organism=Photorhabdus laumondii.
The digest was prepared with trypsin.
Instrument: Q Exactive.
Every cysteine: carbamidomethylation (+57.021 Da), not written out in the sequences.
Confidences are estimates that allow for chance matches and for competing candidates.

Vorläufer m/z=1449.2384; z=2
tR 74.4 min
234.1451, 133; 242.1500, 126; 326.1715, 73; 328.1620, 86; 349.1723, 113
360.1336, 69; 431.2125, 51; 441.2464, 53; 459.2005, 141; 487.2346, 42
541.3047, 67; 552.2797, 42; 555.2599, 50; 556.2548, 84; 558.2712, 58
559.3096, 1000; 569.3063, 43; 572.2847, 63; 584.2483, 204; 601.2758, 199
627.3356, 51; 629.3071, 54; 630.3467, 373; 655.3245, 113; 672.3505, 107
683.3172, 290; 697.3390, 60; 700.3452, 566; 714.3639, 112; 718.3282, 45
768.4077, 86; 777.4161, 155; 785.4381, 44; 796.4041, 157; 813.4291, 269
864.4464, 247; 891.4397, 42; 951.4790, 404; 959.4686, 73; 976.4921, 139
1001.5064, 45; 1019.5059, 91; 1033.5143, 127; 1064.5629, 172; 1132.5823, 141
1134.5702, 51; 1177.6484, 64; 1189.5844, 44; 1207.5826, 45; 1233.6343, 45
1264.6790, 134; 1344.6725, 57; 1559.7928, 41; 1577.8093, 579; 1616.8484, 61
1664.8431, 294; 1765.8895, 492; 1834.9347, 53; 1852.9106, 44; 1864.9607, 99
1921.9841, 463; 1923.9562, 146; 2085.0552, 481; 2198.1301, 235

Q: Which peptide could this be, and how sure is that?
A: AAVMGGNVIYGVTSPSESLLSSFAPLDSK - 0.99

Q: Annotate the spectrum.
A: y2 +SK 234.1451 | y3 +D 349.1723 | y5 +PL 559.3096 | y6 +A 630.3467 | y7 +F 777.4161 | y8 +S 864.4464 | y9 +S 951.4790 | y10 +L 1064.5629 | y11 +L 1177.6484 | y12 +S 1264.6790 | y15 +PSE 1577.8093 | y16 +S 1664.8431 | y17 +T 1765.8895 | y18 +V 1864.9607 | y19 +G 1921.9841 | y20 +Y 2085.0552 | y21 +I 2198.1301 | b3 +AAV 242.1500 | b6 +MGG 487.2346 | b7 +N 601.2758 | b8 +V 700.3452 | b9 +I 813.4291 | b10 +Y 976.4921 | b11 +G 1033.5143 | b12 +V 1132.5823 | b13 +T 1233.6343 | y15-H2O 1559.7928 | b7-NH3 584.2483 | b8-NH3 683.3172 | b9-NH3 796.4041 | b10-NH3 959.4686 | a8 672.3505 | a9 785.4381 | int(PLD) 326.1715 | int(GGNV) 328.1620 | int(MGGN) 360.1336 | int(PSESLL) 627.3356

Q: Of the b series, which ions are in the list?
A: b3, b6, b7, b8, b9, b10, b11, b12 and b13.

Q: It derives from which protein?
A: DUF4156 domain-containing protein (GPY51_18430, A0A6L9JPJ8), residues 77 to 105.

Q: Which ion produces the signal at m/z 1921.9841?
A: The peak at m/z 1921.9841 is y19: the last 19 residues (GVTSPSESLLSSFAPLDSK), charge 1+.

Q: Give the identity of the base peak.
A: That peak, m/z 559.3096, is y5: the last 5 residues (PLDSK), charge 1+.